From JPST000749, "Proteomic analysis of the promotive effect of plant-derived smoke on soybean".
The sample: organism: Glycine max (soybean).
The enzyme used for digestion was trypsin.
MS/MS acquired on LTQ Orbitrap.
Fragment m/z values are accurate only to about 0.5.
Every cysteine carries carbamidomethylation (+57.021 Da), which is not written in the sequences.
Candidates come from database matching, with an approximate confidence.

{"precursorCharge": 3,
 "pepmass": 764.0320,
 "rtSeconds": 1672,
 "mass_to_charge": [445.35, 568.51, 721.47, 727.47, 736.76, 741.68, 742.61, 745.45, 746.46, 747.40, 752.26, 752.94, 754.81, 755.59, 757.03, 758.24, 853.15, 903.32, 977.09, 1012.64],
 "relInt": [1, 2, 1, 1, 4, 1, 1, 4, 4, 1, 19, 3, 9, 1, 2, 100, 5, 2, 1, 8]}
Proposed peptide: EHAM(+15.99)TPVPQFTSPDYKPSNK
Probability: 0.90
Other candidates: none in contention
Formula: C101H152N26O33S; Calculated mass: 2289.0736 Da; Precursor error: +0.3 ppm; Backbone bonds with an ion: 3 of 19; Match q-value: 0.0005; Residues whose order the peaks leave open: E1-H2, A3-T5, P6-V7, P8-K20
Assignments:
y13²⁺	754.81
prec-H2O³⁺	758.24
y15²⁺	853.15
y18²⁺	1012.64